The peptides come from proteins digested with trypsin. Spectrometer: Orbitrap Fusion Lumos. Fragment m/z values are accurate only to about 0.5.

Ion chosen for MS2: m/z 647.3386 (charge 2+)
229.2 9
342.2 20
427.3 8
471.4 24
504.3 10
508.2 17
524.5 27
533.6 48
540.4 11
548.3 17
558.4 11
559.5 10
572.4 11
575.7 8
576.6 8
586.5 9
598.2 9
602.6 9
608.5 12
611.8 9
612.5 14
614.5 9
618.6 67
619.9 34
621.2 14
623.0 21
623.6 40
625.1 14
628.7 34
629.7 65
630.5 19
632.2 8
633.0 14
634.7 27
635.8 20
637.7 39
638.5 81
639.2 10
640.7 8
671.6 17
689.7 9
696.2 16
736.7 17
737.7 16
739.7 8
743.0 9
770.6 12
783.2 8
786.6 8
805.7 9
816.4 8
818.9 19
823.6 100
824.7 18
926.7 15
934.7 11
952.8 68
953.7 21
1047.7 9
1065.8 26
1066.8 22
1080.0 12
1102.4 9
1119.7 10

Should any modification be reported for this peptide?
No.

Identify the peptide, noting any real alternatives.
DLLESLDSFVR (99%)

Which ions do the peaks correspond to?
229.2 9 b2
342.2 20 b3
427.3 8 none
471.4 24 b4
504.3 10 none
508.2 17 none
524.5 27 none
533.6 48 y9++
540.4 11 b5-H2O
548.3 17 none
558.4 11 b5
559.5 10 none
572.4 11 none
575.7 8 none
576.6 8 none
586.5 9 none
598.2 9 none
602.6 9 none
608.5 12 none
611.8 9 none
612.5 14 none
614.5 9 none
618.6 67 none
619.9 34 none
621.2 14 none
623.0 21 none
623.6 40 y5
625.1 14 none
628.7 34 none
629.7 65 none
630.5 19 none
632.2 8 none
633.0 14 none
634.7 27 none
635.8 20 none
637.7 39 none
638.5 81 precursor-H2O++
639.2 10 none
640.7 8 none
671.6 17 b6
689.7 9 none
696.2 16 none
736.7 17 y6
737.7 16 none
739.7 8 none
743.0 9 none
770.6 12 none
783.2 8 none
786.6 8 b7
805.7 9 none
816.4 8 none
818.9 19 none
823.6 100 y7
824.7 18 y7 M+1
926.7 15 none
934.7 11 none
952.8 68 y8
953.7 21 y8 M+1
1047.7 9 y9-H2O
1065.8 26 y9
1066.8 22 none
1080.0 12 none
1102.4 9 none
1119.7 10 b10

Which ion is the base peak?
m/z 823.6 is identified as y7, representing the last 7 residues (SLDSFVR), charge 1+.

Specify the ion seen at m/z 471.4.
m/z 471.4 is due to b4, that is, the first 4 residues (DLLE), charge 1+.

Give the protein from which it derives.
ubiquitinyl hydrolase 1 (SELMODRAFT_447079, D8SWI5), residues 1696 to 1706 (not unique: other genes encoding it, 1).

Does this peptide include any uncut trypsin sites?
It has none.